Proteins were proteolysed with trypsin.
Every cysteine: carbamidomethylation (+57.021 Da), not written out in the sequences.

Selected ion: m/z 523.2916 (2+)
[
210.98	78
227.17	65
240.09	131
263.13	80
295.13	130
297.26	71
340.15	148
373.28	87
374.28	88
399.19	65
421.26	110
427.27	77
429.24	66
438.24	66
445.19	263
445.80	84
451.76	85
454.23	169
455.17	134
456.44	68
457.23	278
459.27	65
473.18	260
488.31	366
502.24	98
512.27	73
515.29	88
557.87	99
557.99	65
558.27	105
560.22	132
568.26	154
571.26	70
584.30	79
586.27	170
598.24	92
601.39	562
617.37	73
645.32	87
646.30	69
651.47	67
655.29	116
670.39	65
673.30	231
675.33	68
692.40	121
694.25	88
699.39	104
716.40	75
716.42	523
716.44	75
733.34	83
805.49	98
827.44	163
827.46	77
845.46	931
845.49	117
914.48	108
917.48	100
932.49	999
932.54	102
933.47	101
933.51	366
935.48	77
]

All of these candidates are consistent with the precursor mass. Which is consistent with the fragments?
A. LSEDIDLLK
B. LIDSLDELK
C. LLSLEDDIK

Select A (LSEDIDLLK). Tally of matched b and y ions: 9 for A, 3 for B and 2 for C.

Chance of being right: 99%
Interpreted peaks: 373.28 y3 | 445.19 b4 | 457.23 int. DIDL | 473.18 int. EDID | 488.31 y4 | 558.27 b5 | 601.39 y5 | 655.29 b6-H2O | 673.30 b6 | 699.39 y6-NH3 | 716.42 y6 | 827.44 y7-H2O | 845.46 y7 | 914.48 y8-H2O | 932.49 y8